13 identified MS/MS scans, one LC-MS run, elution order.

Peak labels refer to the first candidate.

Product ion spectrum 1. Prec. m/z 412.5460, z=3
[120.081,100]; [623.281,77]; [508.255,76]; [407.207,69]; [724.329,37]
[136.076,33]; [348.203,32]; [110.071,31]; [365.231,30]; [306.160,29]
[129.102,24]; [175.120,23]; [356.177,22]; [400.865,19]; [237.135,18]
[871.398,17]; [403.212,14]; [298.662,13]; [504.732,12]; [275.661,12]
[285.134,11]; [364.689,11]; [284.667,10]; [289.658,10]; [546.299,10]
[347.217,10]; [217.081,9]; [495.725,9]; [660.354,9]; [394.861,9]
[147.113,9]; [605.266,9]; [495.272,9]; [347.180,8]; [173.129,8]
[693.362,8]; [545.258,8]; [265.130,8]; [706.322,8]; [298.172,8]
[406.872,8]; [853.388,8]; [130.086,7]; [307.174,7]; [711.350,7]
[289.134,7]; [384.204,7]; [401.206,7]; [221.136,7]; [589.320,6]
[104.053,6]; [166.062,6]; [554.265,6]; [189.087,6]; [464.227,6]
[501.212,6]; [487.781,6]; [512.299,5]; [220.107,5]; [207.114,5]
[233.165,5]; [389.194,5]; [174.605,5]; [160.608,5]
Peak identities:
175.120	y1
306.160	y2
407.207	y3
508.255	y4
623.281	y5
724.329	y6
871.398	y7
504.732	y8^2
554.265	y9^2
365.231	b3
512.299	b4
307.174	b5^2
364.689	b6^2
289.134	y2-NH3
389.194	y3-H2O
605.266	y5-H2O
706.322	y6-H2O
853.388	y7-H2O
495.725	y8-H2O^2
545.258	y9-H2O^2
347.217	b3-H2O
348.203	b3-NH3
174.605	b3-NH3^2
495.272	b4-NH3
298.172	b5-H2O^2
298.662	b5-NH3^2
711.350	b6-NH3
356.177	b6-NH3^2
406.872	precursor-NH3^3
189.087	int TD-CO
217.081	int TD
237.135	int VH
285.134	int HF
384.204	int VHF
501.212	int HFTD
104.053	M immonium
110.071	H immonium
120.081	F immonium
Call: KVHFTDTTMR
Reliability: near certain, 99%
Theoretical neutral mass: 1234.6128 Da; Explained intensity: 75%; Backbone bonds with an ion: 9 of 9; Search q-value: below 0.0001; Source protein: Pyruvate carboxylase (Celly_0558, F0RAK0); Taxon: Cellulophaga lytica

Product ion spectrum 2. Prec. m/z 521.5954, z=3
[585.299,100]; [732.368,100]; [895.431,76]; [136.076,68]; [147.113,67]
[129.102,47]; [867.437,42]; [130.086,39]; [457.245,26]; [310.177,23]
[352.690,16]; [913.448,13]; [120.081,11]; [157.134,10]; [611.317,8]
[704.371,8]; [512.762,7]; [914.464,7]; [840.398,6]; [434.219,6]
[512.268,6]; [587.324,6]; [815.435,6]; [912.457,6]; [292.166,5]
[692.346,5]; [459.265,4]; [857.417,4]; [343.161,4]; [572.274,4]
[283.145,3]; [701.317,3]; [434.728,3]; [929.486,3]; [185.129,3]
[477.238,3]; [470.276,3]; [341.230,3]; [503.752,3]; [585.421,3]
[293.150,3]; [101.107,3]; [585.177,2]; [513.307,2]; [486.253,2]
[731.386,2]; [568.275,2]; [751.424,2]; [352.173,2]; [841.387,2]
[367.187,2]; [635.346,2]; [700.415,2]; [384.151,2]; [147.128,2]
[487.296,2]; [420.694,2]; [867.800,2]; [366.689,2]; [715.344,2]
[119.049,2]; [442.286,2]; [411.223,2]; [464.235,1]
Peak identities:
147.113	y1
464.235	y4
692.346	y6
611.317	b6
129.102	y1-H2O
130.086	y1-NH3
101.107	a1
384.151	int GDNP
136.076	Y immonium
Call: KPVGDNPYDITDTK
Reliability: very likely, 90%
Theoretical neutral mass: 1561.7624 Da; Explained intensity: 30%; Backbone bonds with an ion: 4 of 13; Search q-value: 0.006; Source protein: Peptidase S8 and S53 subtilisin kexin sedolisin (Celly_1303, F0RH90); Taxon: Cellulophaga lytica
Probable second peptide in the scan: ALREDFYK/2 at m/z 521.27, with b2 185.129, y2 310.177, b3 341.230, y3 457.245, y4 572.274, b5 585.299, y5 701.317, b6 732.368, y6 857.417, b7 895.431

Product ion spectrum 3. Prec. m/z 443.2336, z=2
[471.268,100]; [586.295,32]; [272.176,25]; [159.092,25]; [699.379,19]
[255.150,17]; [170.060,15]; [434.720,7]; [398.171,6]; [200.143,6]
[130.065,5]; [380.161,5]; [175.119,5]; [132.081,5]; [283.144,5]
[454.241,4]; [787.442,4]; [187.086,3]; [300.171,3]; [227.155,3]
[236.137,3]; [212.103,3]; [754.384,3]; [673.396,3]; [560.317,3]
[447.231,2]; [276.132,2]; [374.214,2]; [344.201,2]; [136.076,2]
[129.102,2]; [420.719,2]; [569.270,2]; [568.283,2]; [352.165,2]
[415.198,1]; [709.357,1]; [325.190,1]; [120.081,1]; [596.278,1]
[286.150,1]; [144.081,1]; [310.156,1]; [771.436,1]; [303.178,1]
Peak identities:
175.119	y1
303.178	y2
586.295	y5
699.379	y6
300.171	b2
286.150	y2-NH3
568.283	y5-H2O
569.270	y5-NH3
272.176	a2
434.720	precursor-NH3^2
159.092	W immonium
Call: WIEGPQR
Reliability: near certain, 98%
Theoretical neutral mass: 884.4505 Da; Explained intensity: 36%; Backbone bonds with an ion: 4 of 6; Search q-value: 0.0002; Source protein: Glycosyltransferase 2-like domain-containing protein (SUH3_08325, A0A073J8T0); Taxon: Pseudosulfitobacter pseudonitzschiae

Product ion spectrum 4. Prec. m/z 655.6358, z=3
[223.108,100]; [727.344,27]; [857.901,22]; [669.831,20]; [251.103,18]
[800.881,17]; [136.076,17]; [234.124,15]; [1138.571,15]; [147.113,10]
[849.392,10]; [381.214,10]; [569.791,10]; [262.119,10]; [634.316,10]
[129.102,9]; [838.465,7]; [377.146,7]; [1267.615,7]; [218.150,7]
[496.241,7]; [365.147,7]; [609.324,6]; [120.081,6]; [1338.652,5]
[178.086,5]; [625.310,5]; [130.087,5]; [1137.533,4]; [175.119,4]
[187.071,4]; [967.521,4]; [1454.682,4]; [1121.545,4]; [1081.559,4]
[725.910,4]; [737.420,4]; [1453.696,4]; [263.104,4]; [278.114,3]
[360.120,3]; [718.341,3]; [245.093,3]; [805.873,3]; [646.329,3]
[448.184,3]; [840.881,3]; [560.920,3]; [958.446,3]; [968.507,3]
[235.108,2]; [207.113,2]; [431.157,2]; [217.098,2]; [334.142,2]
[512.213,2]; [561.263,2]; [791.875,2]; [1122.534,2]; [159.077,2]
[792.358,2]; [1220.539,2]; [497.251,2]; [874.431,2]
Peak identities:
147.113	y1
218.150	y2
381.214	y3
496.241	y4
609.324	y5
737.420	y6
838.465	y7
1081.559	y9
1138.571	y10
569.791	y10^2
1267.615	y11
634.316	y11^2
1338.652	y12
669.831	y12^2
1453.696	y13
727.344	y13^2
800.881	y14^2
857.901	y15^2
251.103	b2
365.147	b3
512.213	b4
129.102	y1-H2O
130.087	y1-NH3
1121.545	y10-NH3
625.310	y11-H2O^2
718.341	y13-H2O^2
791.875	y14-H2O^2
792.358	y14-NH3^2
849.392	y15-NH3^2
223.108	a2
159.077	int DA-CO
187.071	int DA
207.113	int YA-CO
234.124	int NF-CO
235.108	int YA
262.119	int NF
263.104	int FD
278.114	int YN
334.142	int FDA
377.146	int NFD
448.184	int NFDA
120.081	F immonium
136.076	Y immonium
Call: SYNFDAEGNETKIDYAK
Reliability: near certain, 99%
Theoretical neutral mass: 1963.8800 Da; Explained intensity: 88%; Backbone bonds with an ion: 14 of 16; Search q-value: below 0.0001; Source protein: Xylose isomerase domain-containing protein TIM barrel (Celly_1666, F0RAT4); Taxon: Cellulophaga lytica

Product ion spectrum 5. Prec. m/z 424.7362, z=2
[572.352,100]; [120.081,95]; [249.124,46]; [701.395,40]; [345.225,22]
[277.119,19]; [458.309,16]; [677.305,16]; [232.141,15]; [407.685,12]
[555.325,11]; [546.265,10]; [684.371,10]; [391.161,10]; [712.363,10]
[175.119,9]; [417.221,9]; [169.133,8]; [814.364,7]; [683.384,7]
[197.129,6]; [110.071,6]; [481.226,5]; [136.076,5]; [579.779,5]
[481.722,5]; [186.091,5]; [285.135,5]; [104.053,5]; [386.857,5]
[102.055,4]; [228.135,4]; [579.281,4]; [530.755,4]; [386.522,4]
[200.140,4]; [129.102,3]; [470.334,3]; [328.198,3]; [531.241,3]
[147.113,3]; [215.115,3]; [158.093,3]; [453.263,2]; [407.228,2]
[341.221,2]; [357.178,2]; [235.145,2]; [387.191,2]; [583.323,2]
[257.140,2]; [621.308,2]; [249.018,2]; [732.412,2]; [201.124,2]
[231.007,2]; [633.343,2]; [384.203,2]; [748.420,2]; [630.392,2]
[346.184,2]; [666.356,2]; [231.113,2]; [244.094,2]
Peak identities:
175.119	y1
232.141	y2
345.225	y3
458.309	y4
572.352	y5
701.395	y6
277.119	b2
391.161	b3
158.093	y1-NH3
215.115	y2-NH3
328.198	y3-NH3
555.325	y5-NH3
683.384	y6-H2O
684.371	y6-NH3
249.124	a2
200.140	int NL-CO
228.135	int NL
244.094	int EN
341.221	int NLI
357.178	int ENL
102.055	E immonium
120.081	F immonium
Call: FENLIGR
Reliability: near certain, 99%
Theoretical neutral mass: 847.4552 Da; Explained intensity: 70%; Backbone bonds with an ion: 6 of 6; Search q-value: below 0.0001; Source protein: GH3 auxin-responsive promoter (Celly_1347, F0RHD3); Taxon: Cellulophaga lytica
Probable second peptide in the scan: IPVFHMEAGNR/3 at m/z 424.22, with y3 346.184, y4 417.221, y5 546.265, y6 677.305, y7 814.364

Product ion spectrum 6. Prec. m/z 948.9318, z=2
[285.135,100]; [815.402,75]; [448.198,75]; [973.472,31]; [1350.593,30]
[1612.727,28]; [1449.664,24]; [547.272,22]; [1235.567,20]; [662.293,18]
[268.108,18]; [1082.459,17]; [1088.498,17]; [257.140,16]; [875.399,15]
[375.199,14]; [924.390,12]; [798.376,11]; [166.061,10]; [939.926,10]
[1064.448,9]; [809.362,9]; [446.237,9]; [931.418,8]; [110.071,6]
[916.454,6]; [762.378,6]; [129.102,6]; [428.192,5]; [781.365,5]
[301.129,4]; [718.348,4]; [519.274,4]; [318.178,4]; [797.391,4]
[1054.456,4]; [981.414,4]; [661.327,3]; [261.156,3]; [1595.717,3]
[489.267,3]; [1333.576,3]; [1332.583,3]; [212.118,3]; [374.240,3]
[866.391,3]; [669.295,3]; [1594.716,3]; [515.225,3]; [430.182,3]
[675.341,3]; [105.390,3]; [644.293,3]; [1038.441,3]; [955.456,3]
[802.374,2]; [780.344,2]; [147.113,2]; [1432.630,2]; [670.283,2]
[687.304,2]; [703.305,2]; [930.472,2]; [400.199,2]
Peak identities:
147.113	y1
261.156	y2
318.178	y3
375.199	y4
446.237	y5
661.327	y7
718.348	y8
815.402	y9
916.454	y10
973.472	y11
1088.498	y12
1235.567	y13
1449.664	y15
1612.727	y16
875.399	y17^2
285.135	b2
448.198	b3
547.272	b4
662.293	b5
809.362	b6
924.390	b7
981.414	b8
1082.459	b9
129.102	y1-H2O
797.391	y9-H2O
798.376	y9-NH3
955.456	y11-H2O
1333.576	y14-NH3
1432.630	y15-NH3
1594.716	y16-H2O
866.391	y17-H2O^2
1064.448	b9-H2O
257.140	a2
519.274	a4
781.365	a6
939.926	precursor-H2O^2
301.129	int HY
400.199	int HYV
515.225	int HYVD
110.071	H immonium
1595.717	y16-H2O M+1
Call: FHYVDFDGTPGNTAGGNK
Reliability: near certain, 99%
Theoretical neutral mass: 1895.8438 Da; Explained intensity: 83%; Backbone bonds with an ion: 16 of 17; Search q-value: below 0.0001; Source protein: Carbohydrate binding family 6 (Celly_3114, F0RDX6); Taxon: Cellulophaga lytica

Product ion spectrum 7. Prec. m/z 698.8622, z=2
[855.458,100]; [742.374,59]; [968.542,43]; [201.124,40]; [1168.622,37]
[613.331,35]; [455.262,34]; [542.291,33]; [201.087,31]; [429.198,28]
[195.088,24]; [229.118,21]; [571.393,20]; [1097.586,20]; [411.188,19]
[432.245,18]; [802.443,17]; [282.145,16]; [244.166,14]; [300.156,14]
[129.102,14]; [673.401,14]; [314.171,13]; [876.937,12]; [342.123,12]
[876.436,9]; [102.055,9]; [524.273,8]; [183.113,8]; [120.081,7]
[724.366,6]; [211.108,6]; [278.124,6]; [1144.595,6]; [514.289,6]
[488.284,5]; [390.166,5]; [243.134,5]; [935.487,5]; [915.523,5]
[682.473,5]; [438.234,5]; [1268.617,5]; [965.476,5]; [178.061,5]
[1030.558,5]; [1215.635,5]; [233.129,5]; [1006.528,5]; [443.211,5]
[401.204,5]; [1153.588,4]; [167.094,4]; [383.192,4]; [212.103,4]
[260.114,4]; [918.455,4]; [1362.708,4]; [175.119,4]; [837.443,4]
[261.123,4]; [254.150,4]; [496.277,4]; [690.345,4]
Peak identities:
432.245	y4
935.487	y8
1006.528	y9
1153.588	y10
1268.617	y11
965.476	b8
129.102	y1-H2O
918.455	y8-NH3
690.345	precursor-NH3^2
102.055	E immonium
120.081	F immonium
Call: KDFAFENIPSTK
Reliability: very likely, 90%
Theoretical neutral mass: 1395.7034 Da; Explained intensity: 9%; Backbone bonds with an ion: 5 of 11; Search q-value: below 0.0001; Source protein: Nicotinamide mononucleotide adenylyltransferase (Celly_2735, F0RAI9); Taxon: Cellulophaga lytica
Probable second peptide in the scan: GHM[+15.9949]PYEFANDIEGKELAR/3 at m/z 698.33, with y1 175.119, b2 195.088, b3 342.123, y4 488.284, y6 673.401, y7 802.443, y8 915.523, y9 1030.558, y10 1144.595, y11 1215.635, y12 1362.708

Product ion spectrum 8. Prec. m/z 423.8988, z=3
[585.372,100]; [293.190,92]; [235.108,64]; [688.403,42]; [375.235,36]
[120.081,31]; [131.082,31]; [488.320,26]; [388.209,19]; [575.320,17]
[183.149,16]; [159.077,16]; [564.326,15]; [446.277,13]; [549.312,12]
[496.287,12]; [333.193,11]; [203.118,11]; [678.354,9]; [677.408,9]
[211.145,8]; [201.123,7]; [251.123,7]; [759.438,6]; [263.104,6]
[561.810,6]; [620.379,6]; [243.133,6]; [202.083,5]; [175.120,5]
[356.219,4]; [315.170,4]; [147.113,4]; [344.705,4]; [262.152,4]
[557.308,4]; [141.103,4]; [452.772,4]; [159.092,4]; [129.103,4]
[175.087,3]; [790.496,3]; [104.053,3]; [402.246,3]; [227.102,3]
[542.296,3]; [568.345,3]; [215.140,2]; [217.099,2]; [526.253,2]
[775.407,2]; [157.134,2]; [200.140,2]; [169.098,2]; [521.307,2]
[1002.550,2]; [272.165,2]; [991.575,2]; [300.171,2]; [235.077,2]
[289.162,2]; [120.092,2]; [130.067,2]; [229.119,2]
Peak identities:
147.113	y1
564.326	y4
677.408	y5
790.496	y6
452.772	y7^2
991.575	y8
496.287	y8^2
561.810	y9^2
129.103	y1-H2O
251.123	a2
104.053	M immonium
120.081	F immonium
Call: FMSNLLNFRK
Reliability: very likely, 90%
Theoretical neutral mass: 1268.6700 Da; Explained intensity: 13%; Backbone bonds with an ion: 7 of 9; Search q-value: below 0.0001; Source protein: Alpha amylase catalytic region (Celly_2424, F0RHH5); Taxon: Cellulophaga lytica
Probable second peptide in the scan: SALELWK/2 at m/z 423.74, with b2 159.077, y2 333.193, y3 446.277, y4 575.320, y5 688.403, y6 759.438

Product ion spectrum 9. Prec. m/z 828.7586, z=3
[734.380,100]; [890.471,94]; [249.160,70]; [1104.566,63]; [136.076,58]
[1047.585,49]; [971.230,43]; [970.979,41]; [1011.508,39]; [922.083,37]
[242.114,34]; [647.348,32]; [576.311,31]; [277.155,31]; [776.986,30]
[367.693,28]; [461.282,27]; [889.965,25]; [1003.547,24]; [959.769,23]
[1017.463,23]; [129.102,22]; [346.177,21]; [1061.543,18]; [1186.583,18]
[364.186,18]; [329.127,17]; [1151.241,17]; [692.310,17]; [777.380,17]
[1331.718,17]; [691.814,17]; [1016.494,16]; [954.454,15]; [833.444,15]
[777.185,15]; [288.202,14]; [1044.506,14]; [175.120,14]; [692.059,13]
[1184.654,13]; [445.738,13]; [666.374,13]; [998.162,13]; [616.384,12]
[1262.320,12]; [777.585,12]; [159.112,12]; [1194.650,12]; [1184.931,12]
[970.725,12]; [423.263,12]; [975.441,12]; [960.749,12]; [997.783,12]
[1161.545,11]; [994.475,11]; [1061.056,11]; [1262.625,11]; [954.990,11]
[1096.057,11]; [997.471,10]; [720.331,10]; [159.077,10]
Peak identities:
423.263	y3
666.374	y5
1047.585	y9
1194.650	y10
1331.718	y11
889.965	y15^2
1011.508	y17^2
1104.566	y19^2
277.155	b2
364.186	b3
129.102	y1-H2O
1096.057	y19-NH3^2
346.177	b3-H2O
249.160	a2
136.076	Y immonium
Call: IYSVNEGNYIHFPQGVKDYIK
Reliability: very likely, 90%
Theoretical neutral mass: 2483.2485 Da; Explained intensity: 31%; Backbone bonds with an ion: 9 of 20; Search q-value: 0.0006; Source protein: Fructose-1,6-bisphosphatase class 1 (fbp, F0RBF1); Taxon: Cellulophaga lytica

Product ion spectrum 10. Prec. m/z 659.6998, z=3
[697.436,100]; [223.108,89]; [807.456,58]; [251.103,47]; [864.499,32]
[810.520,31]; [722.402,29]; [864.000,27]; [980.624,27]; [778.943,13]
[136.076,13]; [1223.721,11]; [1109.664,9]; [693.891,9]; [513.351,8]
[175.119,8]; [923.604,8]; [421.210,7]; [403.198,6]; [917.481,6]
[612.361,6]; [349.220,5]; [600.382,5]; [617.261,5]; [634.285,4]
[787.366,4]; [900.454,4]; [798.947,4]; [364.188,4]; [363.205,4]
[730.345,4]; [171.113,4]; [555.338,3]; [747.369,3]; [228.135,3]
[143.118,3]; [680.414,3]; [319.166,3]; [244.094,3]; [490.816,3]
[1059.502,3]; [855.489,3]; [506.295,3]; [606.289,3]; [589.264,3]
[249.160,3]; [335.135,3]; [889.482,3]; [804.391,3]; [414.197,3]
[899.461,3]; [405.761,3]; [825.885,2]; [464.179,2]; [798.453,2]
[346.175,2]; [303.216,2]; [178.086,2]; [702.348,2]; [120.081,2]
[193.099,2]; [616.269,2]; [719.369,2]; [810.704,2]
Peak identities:
175.119	y1
303.216	y2
513.351	y4
600.382	y5
697.436	y6
349.220	y6^2
810.520	y7
405.761	y7^2
923.604	y8
980.624	y9
490.816	y9^2
1109.664	y10
555.338	y10^2
1223.721	y11
612.361	y11^2
693.891	y12^2
722.402	y13^2
778.943	y14^2
807.456	y15^2
864.000	y16^2
251.103	b2
364.188	b3
421.210	b4
680.414	y6-NH3
798.453	y15-H2O^2
798.947	y15-NH3^2
855.489	y16-NH3^2
346.175	b3-H2O
403.198	b4-H2O
223.108	a2
143.118	int IG-CO
171.113	int IG
228.135	int GLG
244.094	int NE
335.135	int GYN
414.197	int NEGL
464.179	int GYNE
136.076	Y immonium
864.499	y16^2 M+1
Call: SYIGLGYNEGLLPSPIKR
Reliability: near certain, 99%
Theoretical neutral mass: 1976.0731 Da; Explained intensity: 89%; Backbone bonds with an ion: 15 of 17; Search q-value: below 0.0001; Source protein: Glycine dehydrogenase (decarboxylating) (gcvP, F0RED0); Taxon: Cellulophaga lytica

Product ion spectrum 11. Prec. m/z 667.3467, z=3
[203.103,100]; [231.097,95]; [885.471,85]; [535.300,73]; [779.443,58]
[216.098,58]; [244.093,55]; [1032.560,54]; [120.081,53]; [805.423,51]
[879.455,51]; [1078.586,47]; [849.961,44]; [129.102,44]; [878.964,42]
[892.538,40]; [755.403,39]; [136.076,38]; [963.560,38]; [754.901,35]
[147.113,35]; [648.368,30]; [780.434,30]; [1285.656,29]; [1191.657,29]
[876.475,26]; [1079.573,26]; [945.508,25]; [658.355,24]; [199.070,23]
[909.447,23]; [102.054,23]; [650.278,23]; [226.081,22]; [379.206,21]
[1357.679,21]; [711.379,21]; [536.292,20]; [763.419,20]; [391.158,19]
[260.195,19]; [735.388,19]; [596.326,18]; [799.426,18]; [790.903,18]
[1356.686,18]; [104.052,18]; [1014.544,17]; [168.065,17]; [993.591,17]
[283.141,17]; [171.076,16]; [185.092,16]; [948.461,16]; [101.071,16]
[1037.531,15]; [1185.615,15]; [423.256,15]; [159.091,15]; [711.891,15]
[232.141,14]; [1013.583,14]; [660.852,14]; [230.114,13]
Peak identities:
147.113	y1
260.195	y2
423.256	y3
909.447	y7
1037.531	y8
1285.656	y10
1356.686	y11
735.388	y12^2
799.426	y13^2
849.961	y14^2
885.471	y15^2
231.097	b2
129.102	y1-H2O
790.903	y13-NH3^2
876.475	y15-H2O^2
203.103	a2
101.071	Q immonium
102.054	E immonium
120.081	F immonium
136.076	Y immonium
1357.679	y11 M+1
Call: TEATQLATFKDLEEYLK
Reliability: near certain, 99%
Theoretical neutral mass: 1999.0150 Da; Explained intensity: 38%; Backbone bonds with an ion: 11 of 16; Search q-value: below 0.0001; Source protein: UDP-N-acetylmuramoyl-tripeptide--D-alanyl-D-alanine ligase (murF, F0REB4); Taxon: Cellulophaga lytica

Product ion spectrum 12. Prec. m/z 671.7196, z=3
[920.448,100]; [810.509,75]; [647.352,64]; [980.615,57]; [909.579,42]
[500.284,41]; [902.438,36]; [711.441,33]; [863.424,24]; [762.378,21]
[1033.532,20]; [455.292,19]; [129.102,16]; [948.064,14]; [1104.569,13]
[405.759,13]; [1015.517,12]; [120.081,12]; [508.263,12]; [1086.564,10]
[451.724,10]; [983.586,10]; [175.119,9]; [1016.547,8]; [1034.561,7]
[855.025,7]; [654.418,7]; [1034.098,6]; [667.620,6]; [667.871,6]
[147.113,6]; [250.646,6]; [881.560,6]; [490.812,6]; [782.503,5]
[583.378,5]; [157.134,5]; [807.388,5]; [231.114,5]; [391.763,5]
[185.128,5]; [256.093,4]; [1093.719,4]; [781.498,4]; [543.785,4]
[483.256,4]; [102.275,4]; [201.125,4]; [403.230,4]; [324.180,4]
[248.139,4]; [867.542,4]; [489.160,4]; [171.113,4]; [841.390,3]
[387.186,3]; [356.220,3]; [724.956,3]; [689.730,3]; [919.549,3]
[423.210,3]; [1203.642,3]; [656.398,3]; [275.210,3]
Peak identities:
175.119	y1
403.230	y3
500.284	y4
250.646	y4^2
647.352	y5
324.180	y5^2
762.378	y6
863.424	y7
920.448	y8
1033.532	y9
1104.569	y10
1203.642	y11
583.378	b5
654.418	b6
711.441	b7
356.220	b7^2
810.509	b8
405.759	b8^2
909.579	b9
455.292	b9^2
980.615	b10
490.812	b10^2
483.256	y4-NH3
423.210	y7-H2O^2
902.438	y8-H2O
451.724	y8-H2O^2
1015.517	y9-H2O
508.263	y9-H2O^2
1086.564	y10-H2O
543.785	y10-H2O^2
157.134	int IA-CO
171.113	int VA
185.128	int IA
387.186	int LGTD
120.081	F immonium
Call: KLLDIAGVVALGTDFPVER
Reliability: near certain, 99%
Theoretical neutral mass: 2012.1306 Da; Explained intensity: 81%; Backbone bonds with an ion: 13 of 18; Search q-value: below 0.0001; Source protein: Amidohydrolase 3 (Celly_2288, F0RGB7); Taxon: Cellulophaga lytica

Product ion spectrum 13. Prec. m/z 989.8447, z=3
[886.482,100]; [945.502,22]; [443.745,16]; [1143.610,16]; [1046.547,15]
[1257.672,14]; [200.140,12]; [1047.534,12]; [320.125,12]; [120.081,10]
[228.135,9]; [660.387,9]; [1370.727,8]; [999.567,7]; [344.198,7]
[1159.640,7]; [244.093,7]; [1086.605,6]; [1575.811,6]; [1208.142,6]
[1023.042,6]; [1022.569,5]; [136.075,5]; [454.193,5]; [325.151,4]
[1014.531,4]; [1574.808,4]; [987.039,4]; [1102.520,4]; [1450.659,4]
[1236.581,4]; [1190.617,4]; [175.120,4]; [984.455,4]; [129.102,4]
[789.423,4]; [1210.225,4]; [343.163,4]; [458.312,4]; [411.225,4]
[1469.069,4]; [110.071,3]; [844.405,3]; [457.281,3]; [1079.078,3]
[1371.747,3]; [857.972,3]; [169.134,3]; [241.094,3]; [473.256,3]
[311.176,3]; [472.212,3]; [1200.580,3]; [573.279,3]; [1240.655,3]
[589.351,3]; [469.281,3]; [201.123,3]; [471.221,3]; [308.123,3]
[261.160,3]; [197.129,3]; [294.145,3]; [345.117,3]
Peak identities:
175.120	y1
458.312	y4
589.351	y5
660.387	y6
789.423	y7
886.482	y8
443.745	y8^2
999.567	y9
1086.605	y10
1143.610	y11
1257.672	y12
1370.727	y13
320.125	b3
1240.655	y12-NH3
1079.078	y20-H2O^2
472.212	b5-H2O
169.134	int PV-CO
197.129	int PV
200.140	int LN-CO
201.123	int VT
228.135	int LN
261.160	int FL
344.198	int PVF
411.225	int IPEA
457.281	int PVFL
120.081	F immonium
Call: GFDIGTTTSC[+71.0371]VTPVFLNGSIPEAMALVR
Reliability: very likely, 90%
Source protein: 8-amino-7-oxononanoate synthase (Celly_2722, F0RAH6); Taxon: Cellulophaga lytica

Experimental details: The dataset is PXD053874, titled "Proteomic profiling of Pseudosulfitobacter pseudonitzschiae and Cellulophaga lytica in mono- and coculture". The study's record names Cellulophaga lytica and Pseudosulfitobacter pseudonitzschiae. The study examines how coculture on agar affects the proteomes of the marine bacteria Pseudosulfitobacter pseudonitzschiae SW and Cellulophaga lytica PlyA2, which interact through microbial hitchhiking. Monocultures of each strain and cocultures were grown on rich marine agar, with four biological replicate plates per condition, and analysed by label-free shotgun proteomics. The sample: material: cells from agar colonies; medium: RMAR agar (1.2% agar). Protein cleavage by trypsin. Acquisition details: instrument Orbitrap Exploris 480, fragmentation HCD.